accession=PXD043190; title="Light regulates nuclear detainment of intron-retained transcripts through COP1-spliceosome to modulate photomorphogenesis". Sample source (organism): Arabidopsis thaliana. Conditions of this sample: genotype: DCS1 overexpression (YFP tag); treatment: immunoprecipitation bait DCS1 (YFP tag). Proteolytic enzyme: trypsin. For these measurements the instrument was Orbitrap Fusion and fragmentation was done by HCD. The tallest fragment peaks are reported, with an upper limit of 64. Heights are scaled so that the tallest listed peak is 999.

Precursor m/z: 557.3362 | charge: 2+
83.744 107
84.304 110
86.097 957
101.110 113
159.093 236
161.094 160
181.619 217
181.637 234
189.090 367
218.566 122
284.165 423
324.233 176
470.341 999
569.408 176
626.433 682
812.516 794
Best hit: TSIWGVPLLK
Probability: 99%
Other candidates: n/a
Formula: C54H88N12O13
Precursor error: -1.4 ppm
Explained intensity: 87%
Backbone bonds with an ion: 5 of 9
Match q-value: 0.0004
Marked peaks: 86.097 -> imm. L/I, 101.110 -> imm. K, 159.093 -> imm. W, 161.094 -> a2, 189.090 -> b2, 284.165 -> b3-18, 324.233 -> internal-PLL, 470.341 -> y4, 569.408 -> y5, 626.433 -> y6, 812.516 -> y7